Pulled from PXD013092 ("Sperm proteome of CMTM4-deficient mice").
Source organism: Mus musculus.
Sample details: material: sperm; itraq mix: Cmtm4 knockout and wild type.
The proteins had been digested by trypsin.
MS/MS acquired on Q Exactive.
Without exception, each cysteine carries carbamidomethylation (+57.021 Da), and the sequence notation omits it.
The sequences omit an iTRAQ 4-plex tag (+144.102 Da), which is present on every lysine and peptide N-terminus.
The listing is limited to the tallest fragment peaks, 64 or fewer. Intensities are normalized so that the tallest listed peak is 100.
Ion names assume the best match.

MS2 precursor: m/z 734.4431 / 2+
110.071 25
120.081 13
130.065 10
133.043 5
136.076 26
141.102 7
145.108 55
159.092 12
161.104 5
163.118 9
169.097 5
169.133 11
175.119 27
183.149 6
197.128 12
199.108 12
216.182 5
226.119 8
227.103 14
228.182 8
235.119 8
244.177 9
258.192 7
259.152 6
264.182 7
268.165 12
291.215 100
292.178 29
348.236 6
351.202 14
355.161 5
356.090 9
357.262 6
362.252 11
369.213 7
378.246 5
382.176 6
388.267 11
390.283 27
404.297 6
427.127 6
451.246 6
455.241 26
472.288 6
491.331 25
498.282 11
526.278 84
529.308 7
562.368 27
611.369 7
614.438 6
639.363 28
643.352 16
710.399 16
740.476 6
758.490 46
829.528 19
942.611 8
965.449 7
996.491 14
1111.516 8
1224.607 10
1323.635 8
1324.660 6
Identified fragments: y1 (291.215); b3 (526.278); cleaved tag (145.108); y6 (758.490); b1 (292.178); b4 (639.363); y4 (562.368); y2 (390.283); immonium Y (136.076); b2 (455.241); y3 (491.331); y7 (829.528); b5 (710.399); immonium F (120.081); internal PV (197.128); internal APV (268.165); internal PV-CO (169.133); a3 (498.282); y8 (942.611); a4 (611.369); a1 (264.182); internal PVAT (369.213); internal AP-CO (141.102); y6-H2O (740.476); internal AP (169.097)
Interpretation: FYALAPVATVK (prob. 0.99)
Calculated monoisotopic mass: 1466.8741 Da; Share of listed intensity explained: 63%; Cleavages seen: 9 of 10; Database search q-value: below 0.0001